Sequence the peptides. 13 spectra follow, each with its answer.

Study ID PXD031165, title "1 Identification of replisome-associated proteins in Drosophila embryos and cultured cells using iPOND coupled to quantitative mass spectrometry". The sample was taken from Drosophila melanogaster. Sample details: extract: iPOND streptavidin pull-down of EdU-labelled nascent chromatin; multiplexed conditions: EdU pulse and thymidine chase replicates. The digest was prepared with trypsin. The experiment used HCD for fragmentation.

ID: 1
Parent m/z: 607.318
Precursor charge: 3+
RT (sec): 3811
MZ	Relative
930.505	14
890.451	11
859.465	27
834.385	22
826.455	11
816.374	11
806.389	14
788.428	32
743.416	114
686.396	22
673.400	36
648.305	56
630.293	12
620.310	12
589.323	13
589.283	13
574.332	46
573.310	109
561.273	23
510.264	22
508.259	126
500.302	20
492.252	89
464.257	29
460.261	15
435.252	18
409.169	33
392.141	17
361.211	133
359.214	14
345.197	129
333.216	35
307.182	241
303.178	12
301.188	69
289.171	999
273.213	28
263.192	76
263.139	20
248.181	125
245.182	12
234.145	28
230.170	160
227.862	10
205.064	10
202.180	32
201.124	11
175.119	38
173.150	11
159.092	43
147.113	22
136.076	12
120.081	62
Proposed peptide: [TMT6plex]-EVDIGM[Oxidation]AADVGTLQR - fairly confident, 90%
Calculated mass: 1818.9349 Da; Protein: Delta(3,5)-Delta(2,4)-dienoyl-CoA isomerase, mitochondrial (Dmel\CG9577, Q9W5W8); Precursor neutral mass: 1818.932 Da
Interpreted peaks: intact tag (230.17); b(5) (743.42); b(3) (573.31); y(5) (574.33); y(1) (175.12); y(6) (673.40); y(7) (788.43); y(8) (859.47); b(4) (686.40); y(9) (930.51); b(1) (359.21); y(2) (303.18); b(6) (890.45); b(6)-64 (826.46)

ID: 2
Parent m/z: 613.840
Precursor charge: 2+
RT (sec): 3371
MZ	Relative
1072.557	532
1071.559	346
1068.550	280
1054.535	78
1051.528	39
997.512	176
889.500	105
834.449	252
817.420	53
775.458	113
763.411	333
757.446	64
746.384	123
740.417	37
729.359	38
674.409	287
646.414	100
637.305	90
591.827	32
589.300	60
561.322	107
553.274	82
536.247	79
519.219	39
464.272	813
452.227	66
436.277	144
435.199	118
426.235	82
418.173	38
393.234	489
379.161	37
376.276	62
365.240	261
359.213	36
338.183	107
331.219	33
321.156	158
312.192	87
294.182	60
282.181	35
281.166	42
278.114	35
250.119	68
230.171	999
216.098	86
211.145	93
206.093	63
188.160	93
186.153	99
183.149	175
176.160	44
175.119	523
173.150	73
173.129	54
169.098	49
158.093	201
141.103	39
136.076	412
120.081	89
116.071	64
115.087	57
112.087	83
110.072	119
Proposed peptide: [TMT6plex]-YAPITNYR - confident, 99%
Calculated mass: 1225.6658 Da; Precursor neutral mass: 1225.665 Da
Interpreted peaks: intact tag (230.17); b(2) (464.27); y(1) (175.12); b(1) (393.23); imm(Y) (136.08); y(6) (763.41); b(4) (674.41); a(1) (365.24); y(7) (834.45); y(1)-17 (158.09); int. PI-28 (183.15); y(2)-17 (321.16); a(2) (436.28); y(6)-17 (746.38); y(3)-17 (435.20); b(5) (775.46); y(2) (338.18); b(3) (561.32); b(6) (889.50); a(4) (646.41); int. PI (211.15); int. PIT (312.19); int. TN (216.10); imm(R-17) (112.09); y(4) (553.27); int. PITN (426.24); y(4)-17 (536.25); int. NY-28 (250.12); y(3) (452.23); b(5)-18 (757.45); int. PIT-18 (294.18); int. PITNY (589.30); y(7)-17 (817.42); int. AP (169.10); int. AP-28 (141.10); int. TNY (379.16); int. NY (278.11); int. API (282.18)

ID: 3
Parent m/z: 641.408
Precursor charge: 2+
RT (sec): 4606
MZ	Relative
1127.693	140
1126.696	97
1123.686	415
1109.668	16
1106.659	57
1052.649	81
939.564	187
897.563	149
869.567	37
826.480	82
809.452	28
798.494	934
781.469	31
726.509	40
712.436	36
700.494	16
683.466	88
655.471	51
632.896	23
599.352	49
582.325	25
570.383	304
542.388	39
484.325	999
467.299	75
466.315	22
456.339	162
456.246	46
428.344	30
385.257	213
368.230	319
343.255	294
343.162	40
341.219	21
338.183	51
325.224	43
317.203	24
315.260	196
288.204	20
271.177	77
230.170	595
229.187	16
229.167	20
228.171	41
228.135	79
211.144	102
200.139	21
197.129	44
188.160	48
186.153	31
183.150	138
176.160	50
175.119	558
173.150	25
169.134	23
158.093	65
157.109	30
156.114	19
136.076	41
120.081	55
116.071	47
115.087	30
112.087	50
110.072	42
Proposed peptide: [TMT6plex]-LLNIDVPLR - confident, 99%
Calculated mass: 1280.8019 Da; Protein: Complex I-49kD (ND-49, Q9V4E0); Precursor neutral mass: 1280.801 Da
Interpreted peaks: y(4) (484.33); b(5) (798.49); intact tag (230.17); y(1) (175.12); y(3)-17 (368.23); b(3) (570.38); b(1) (343.26); y(3) (385.26); a(1) (315.26); y(8) (939.56); b(2) (456.34); b(6) (897.56); int. PL-28 (183.15); int. PL (211.14); b(4) (683.47); y(7) (826.48); int. LN (228.14); y(2)-17 (271.18); y(4)-17 (467.30); y(1)-17 (158.09); a(4) (655.47); imm(R-17) (112.09); y(5) (599.35); int. LNID (456.25); int. VP (197.13); int. NID (343.16); a(3) (542.39); a(6) (869.57); y(6) (712.44); b(5)-17 (781.47); y(1)-18 (157.11); a(2) (428.34); y(7)-17 (809.45); y(5)-17 (582.33); int. VP-28 (169.13); parent-17(2+) (632.90); y(4)-18 (466.32); int. LNI (341.22); int. LN-28 (200.14); y(2) (288.20)

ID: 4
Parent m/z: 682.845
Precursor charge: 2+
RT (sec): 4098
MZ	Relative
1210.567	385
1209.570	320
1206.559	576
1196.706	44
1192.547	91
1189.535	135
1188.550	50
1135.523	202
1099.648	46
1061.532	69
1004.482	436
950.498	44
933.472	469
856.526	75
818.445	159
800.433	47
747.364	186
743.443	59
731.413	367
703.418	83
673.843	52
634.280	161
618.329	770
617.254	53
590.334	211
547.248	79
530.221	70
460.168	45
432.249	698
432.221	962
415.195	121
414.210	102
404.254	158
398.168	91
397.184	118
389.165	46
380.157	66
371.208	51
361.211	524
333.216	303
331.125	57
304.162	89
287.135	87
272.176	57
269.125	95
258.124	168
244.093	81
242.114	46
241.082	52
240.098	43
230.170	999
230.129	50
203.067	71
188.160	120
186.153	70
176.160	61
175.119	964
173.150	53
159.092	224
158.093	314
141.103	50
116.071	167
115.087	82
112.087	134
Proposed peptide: [TMT6plex]-MAWLSDQER - confident, 99%
Calculated mass: 1363.6757 Da; Protein: ATPase family AAA domain-containing protein 3A homolog (bor, Q9VEX6); Precursor neutral mass: 1363.675 Da
Interpreted peaks: intact tag (230.17); y(1) (175.12); y(3) (432.22); b(3) (618.33); b(2) (432.25); b(1) (361.21); b(6) (933.47); y(8) (1004.48); b(4) (731.41); y(1)-17 (158.09); a(1) (333.22); imm(W) (159.09); a(3) (590.33); y(6) (747.36); int. AW (258.12); y(5) (634.28); b(5) (818.45); a(2) (404.25); imm(R-17) (112.09); y(3)-17 (415.20); y(3)-18 (414.21); y(2) (304.16); y(2)-17 (287.14); a(4) (703.42); int. DQ (244.09); y(4) (547.25); int. SD (203.07); y(4)-17 (530.22); b(7) (1061.53); int. SDQ (331.13); y(5)-17 (617.25); parent-18(2+) (673.84); int. AWL (371.21); int. AW-28 (230.13); b(5)-18 (800.43); int. SDQE (460.17)

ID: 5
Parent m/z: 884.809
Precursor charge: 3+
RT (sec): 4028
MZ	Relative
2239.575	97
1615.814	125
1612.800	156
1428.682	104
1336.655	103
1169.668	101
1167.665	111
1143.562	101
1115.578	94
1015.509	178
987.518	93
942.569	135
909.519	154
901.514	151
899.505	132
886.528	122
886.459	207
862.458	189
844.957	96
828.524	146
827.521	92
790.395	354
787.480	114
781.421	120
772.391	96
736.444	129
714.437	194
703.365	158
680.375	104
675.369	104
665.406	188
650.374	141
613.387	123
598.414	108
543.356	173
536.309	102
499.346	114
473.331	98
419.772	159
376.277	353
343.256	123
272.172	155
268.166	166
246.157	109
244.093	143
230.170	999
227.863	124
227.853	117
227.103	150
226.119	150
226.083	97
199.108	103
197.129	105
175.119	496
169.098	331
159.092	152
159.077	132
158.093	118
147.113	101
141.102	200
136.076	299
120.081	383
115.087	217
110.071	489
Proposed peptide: [TMT6plex]-LQAATLNEEASEPAVYASTTK[TMT6plex] - fairly confident, 90%
Calculated mass: 2651.4060 Da; Precursor neutral mass: 2651.405 Da
Interpreted peaks: intact tag (230.17); y(1) (376.28); imm(Y) (136.08); b(5) (714.44); y(4) (665.41); y(6) (899.51); y(5) (736.44); b(1) (343.26); b(4) (613.39); b(6) (827.52)

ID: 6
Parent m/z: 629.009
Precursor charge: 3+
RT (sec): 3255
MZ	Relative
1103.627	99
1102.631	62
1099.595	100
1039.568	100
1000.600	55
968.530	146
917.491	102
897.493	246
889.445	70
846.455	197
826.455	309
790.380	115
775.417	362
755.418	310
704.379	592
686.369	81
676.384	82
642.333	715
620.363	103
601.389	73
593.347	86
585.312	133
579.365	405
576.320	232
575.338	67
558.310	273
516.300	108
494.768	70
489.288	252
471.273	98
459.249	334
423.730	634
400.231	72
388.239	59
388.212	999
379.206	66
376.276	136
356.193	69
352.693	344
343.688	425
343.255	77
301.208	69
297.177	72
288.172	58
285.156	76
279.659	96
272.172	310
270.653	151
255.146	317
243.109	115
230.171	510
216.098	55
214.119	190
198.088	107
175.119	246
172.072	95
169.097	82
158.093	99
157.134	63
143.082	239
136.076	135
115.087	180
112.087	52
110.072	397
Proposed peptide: [TMT6plex]-ASTSQAAAAAALGNAQPR - confident, 99%
Calculated mass: 1884.0016 Da; Protein: Su(Var)2-HP2, isoform A (Su(var)2-HP2, A1Z9S6); Precursor neutral mass: 1884.005 Da
Interpreted peaks: y(6) (642.33); b(5) (704.38); intact tag (230.17); b(6) (775.42); y(2)-17 (255.15); y(7) (755.42); y(2) (272.17); y(8) (826.46); b(4)-18 (558.31); b(3) (489.29); y(1) (175.12); y(9) (897.49); int. AA (143.08); b(4) (576.32); b(7) (846.46); int. AAA (214.12); int. AA-28 (115.09); y(10) (968.53); y(5) (585.31); int. GNA (243.11); int. SQ-18 (198.09); b(8) (917.49); y(11) (1039.57); y(1)-17 (158.09); y(4) (471.27); int. GN (172.07); a(5) (676.38); b(5)-18 (686.37); int. LGN (285.16); y(3) (400.23); int. ALGN (356.19); b(1) (301.21); b(2) (388.24); int. SQ (216.10); imm(R-17) (112.09)

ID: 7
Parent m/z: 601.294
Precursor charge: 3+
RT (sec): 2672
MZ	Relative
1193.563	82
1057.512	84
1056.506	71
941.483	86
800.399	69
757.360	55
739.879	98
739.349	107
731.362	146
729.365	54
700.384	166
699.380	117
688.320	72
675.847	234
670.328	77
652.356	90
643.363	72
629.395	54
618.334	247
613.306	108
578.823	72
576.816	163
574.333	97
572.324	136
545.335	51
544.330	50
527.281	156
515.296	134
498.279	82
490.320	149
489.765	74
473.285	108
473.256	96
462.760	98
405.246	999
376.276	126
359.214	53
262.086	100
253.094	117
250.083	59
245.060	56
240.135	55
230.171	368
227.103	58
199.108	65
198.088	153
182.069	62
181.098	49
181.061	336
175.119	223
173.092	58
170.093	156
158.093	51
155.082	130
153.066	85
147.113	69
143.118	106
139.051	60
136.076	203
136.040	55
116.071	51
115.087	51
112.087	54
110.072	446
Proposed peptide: [TMT6plex]-ENVAGPETSPC[Carbamidomethyl]QQR - fairly confident, 90%
Calculated mass: 1800.8628 Da; Protein: Protein dalmatian (dmt, Q9VH89); Precursor neutral mass: 1800.860 Da
Interpreted peaks: intact tag (230.17); y(1) (175.12); b(5) (700.38); b(3) (572.32); b(2) (473.26); b(4) (643.36); y(5) (688.32); imm(R-17) (112.09); b(1) (359.21); y(1)-17 (158.09); a(3) (544.33)

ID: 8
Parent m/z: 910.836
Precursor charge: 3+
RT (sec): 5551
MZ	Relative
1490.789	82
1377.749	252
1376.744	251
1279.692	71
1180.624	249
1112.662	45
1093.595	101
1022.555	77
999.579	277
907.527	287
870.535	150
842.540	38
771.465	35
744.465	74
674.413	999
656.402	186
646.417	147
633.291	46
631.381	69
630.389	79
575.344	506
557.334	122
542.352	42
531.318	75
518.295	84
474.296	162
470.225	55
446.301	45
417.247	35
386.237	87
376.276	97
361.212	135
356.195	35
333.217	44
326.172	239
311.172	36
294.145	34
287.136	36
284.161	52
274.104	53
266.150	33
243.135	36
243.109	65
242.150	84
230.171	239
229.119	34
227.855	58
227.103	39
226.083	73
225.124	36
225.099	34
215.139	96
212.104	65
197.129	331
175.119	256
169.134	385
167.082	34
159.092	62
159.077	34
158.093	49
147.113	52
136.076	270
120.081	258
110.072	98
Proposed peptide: [TMT6plex]-MITVPVELQNPVSADYLLTLER - confident, 99%
Calculated mass: 2729.4876 Da; Protein: RE03721p (Timm29, Q9W4R8); Precursor neutral mass: 2729.486 Da
Interpreted peaks: b(4) (674.41); b(3) (575.34); int. VP-28 (169.13); int. VP (197.13); y(7) (907.53); b(7) (999.58); imm(Y) (136.08); y(1) (175.12); y(12) M+1 (1377.75); y(12) (1376.74); y(10) (1180.62); intact tag (230.17); int. PVE (326.17); b(4)-18 (656.40); b(2) (474.30); b(6) (870.54); a(4) (646.42); b(1) (361.21); b(3)-18 (557.33); y(9) (1093.60); int. IT (215.14); int. LQ (242.15); y(4) (518.30); y(13) (1490.79); y(8) (1022.56); y(6) (744.47); y(11) (1279.69); y(5) (631.38); int. QN (243.11); int. NP (212.10); int. PVSAD (470.23); int. SAD (274.10); int. PVS (284.16); y(1)-17 (158.09); int. PVSADY (633.29); a(2) (446.30); b(8) (1112.66); a(1) (333.22); a(6) (842.54); int. EL-18 (225.12); int. NPV (311.17); int. EL (243.14); y(2)-17 (287.14); int. LQN (356.20); y(3) (417.25); b(5) (771.47); int. SA (159.08); int. VE (229.12); int. PVS-18 (266.15)

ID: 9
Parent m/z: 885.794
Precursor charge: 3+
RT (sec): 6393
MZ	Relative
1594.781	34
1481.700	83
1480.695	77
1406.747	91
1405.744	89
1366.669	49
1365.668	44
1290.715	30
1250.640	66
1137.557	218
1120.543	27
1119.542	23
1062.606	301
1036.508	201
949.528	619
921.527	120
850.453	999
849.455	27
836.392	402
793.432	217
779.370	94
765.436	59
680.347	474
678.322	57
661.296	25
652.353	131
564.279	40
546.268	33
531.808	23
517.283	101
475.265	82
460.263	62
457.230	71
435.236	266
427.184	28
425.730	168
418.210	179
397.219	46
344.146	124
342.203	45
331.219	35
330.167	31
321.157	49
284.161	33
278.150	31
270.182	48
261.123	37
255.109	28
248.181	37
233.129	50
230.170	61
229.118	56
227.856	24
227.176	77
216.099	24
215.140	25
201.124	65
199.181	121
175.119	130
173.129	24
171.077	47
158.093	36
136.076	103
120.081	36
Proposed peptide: [TMT6plex]-TEGYIGVLIDDLTSLGTNEPYR - confident, 99%
Calculated mass: 2654.3642 Da; Protein: GH24245p (Dmel\CG4610, Q9W245); Precursor neutral mass: 2654.360 Da
Interpreted peaks: b(6) (850.45); b(7) (949.53); b(4) (680.35); y(7) (836.39); b(8) (1062.61); y(3) (435.24); y(10) (1137.56); b(5) (793.43); y(9) (1036.51); y(3)-17 (418.21); a(4) (652.35); y(1) (175.12); int. IDD (344.15); int. LI-28 (199.18); a(7) (921.53); imm(Y) (136.08); b(3) (517.28); y(6) (779.37); b(11) M+1 (1406.75); b(11) (1405.74); y(13) M+1 (1481.70); int. LI (227.18); y(13) (1480.70); int. LIDD (457.23); y(11) (1250.64); int. SL (201.12); b(2) (460.26); intact tag (230.17); a(5) (765.44); y(5) (678.32); int. ID (229.12); int. PY-28 (233.13); y(12) M+1 (1366.67); y(2)-17 (321.16); int. IGV (270.18); int. LID (342.20); y(12) (1365.67); y(4) (564.28); int. PY (261.12); y(1)-17 (158.09); b(1) (331.22); y(4)-18 (546.27); int. DLT (330.17); b(10) (1290.72); y(10)-18 M+1 (1120.54); y(5)-17 (661.30); int. LT (215.14); int. TN (216.10); int. SL-28 (173.13); y(10)-18 (1119.54)

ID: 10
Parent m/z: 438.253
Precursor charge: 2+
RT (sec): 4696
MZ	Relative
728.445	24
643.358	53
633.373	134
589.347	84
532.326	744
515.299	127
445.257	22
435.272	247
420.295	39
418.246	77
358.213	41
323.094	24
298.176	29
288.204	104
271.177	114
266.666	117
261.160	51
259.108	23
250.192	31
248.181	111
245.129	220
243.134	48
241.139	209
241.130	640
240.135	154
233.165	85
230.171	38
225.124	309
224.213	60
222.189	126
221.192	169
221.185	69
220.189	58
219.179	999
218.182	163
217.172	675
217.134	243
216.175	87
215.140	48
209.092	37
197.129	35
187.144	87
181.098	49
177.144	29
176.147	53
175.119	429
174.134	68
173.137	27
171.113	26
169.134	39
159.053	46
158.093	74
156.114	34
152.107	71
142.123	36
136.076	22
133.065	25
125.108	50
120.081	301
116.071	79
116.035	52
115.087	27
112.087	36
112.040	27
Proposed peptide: [Acetyl]-SLTPFLR - confident, 99%
Calculated mass: 874.4913 Da; Protein: GH23780p (ND-15, Q7K1C0); Precursor neutral mass: 874.491 Da
Interpreted peaks: y(4) (532.33); y(1) (175.12); b(2)-18 (225.12); imm(F) (120.08); y(3) (435.27); y(5) (633.37); y(4)-17 (515.30); y(4)(2+) (266.67); y(2)-17 (271.18); y(2) (288.20); y(3)-17 (418.25); y(1)-17 (158.09); a(2) (215.14); b(2) (243.13); int. PFL (358.21); imm(R-17) (112.09); y(6)-18 (728.45)

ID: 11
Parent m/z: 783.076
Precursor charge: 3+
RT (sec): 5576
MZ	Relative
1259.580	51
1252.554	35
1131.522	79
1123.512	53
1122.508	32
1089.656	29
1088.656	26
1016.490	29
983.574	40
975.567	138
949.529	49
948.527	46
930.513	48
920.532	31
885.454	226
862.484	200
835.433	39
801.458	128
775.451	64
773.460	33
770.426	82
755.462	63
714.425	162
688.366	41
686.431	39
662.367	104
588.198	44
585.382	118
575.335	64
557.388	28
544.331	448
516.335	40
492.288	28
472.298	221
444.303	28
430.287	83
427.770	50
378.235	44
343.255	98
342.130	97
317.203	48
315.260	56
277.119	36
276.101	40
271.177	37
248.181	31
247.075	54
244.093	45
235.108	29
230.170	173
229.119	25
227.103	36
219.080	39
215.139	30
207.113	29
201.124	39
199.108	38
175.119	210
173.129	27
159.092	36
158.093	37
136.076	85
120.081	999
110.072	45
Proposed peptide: [TMT6plex]-SLNPEDMDQLISISGMVIR - confident, 99%
Calculated mass: 2346.2126 Da; Protein: DNA replication licensing factor MCM4 (dpa, Q26454); Precursor neutral mass: 2346.206 Da
Interpreted peaks: b(3) (544.33); b(6) (885.45); y(1) (175.12); y(8) (862.48); intact tag (230.17); y(9) (975.57); y(6) (662.37); int. PED (342.13); b(2) (430.29); b(5) (770.43); b(8) (1131.52); y(5) (575.34); y(7) (775.45); b(9) (1259.58); b(1) (317.20); int. PEDMD (588.20); int. SGM (276.10); a(3) (516.34); y(1)-17 (158.09); y(2)-17 (271.18); y(10) M+1 (1089.66); b(7) (1016.49); y(10) (1088.66)

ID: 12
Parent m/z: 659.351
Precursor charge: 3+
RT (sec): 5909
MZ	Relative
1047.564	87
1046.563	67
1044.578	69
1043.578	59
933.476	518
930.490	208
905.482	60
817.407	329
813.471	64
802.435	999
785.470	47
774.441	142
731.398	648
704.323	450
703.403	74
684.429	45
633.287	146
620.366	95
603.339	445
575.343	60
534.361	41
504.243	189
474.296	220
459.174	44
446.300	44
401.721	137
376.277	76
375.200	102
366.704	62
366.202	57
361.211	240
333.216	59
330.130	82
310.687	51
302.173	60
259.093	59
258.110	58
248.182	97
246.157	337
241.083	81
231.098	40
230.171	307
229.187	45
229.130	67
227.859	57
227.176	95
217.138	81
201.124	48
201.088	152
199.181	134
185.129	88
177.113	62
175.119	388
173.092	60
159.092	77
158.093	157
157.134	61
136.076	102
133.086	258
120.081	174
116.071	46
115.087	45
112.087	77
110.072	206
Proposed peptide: [TMT6plex]-MLEQAMILLAEEEAR - confident, 99%
Calculated mass: 1975.0321 Da; Protein: IP13321p (Dmel\CG15784, Q9W4C1); Precursor neutral mass: 1975.031 Da
Interpreted peaks: b(5) (802.44); b(4) (731.40); b(6) (933.48); y(6) (704.32); b(3) (603.34); y(1) (175.12); y(2) (246.16); y(7) (817.41); intact tag (230.17); b(1) (361.21); b(2) (474.30); y(8) (930.49); y(4) (504.24); y(1)-17 (158.09); int. AE (201.09); y(5) (633.29); a(5) (774.44); int. IL-28 (199.18); y(3) (375.20); int. IL (227.18); int. LA (185.13); b(7) M+1 (1047.56); int. AEE (330.13); int. EE-18 (241.08); imm(R-17) (112.09); a(4) (703.40); y(9) M+1 (1044.58); y(2)-17 (229.13); b(7) (1046.56); int. LA-28 (157.13); a(3) (575.34); int. AE-28 (173.09); a(6) (905.48); int. EE (259.09); a(1) (333.22); y(9) (1043.58); int. EQ (258.11); a(2) (446.30); int. AEEE (459.17); int. EE-28 (231.10)

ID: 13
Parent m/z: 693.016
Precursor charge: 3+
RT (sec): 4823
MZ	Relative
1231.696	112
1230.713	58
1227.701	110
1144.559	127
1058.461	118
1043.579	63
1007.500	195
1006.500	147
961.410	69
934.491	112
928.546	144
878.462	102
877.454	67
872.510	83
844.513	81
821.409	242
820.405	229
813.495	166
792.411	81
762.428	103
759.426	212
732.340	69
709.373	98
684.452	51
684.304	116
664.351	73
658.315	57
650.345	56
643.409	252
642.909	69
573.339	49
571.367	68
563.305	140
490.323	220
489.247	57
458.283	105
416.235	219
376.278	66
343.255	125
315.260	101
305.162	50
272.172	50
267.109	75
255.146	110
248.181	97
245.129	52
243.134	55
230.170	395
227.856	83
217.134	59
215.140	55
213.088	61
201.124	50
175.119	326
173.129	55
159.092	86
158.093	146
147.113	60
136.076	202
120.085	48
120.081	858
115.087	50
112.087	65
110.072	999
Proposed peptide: [TMT6plex]-LFPDGLFPNDNNQNSR - confident, 99%
Calculated mass: 2076.0228 Da; Protein: Stress-activated protein kinase JNK (bsk, P92208); Precursor neutral mass: 2076.026 Da
Interpreted peaks: imm(F) (120.08); intact tag (230.17); y(1) (175.12); b(2) (490.32); b(5) (759.43); y(1)-17 (158.09); b(1) (343.26); y(9) (1058.46); a(1) (315.26); b(6) (872.51); a(6) (844.51); y(6) (732.34); y(8) (961.41); imm(R-17) (112.09)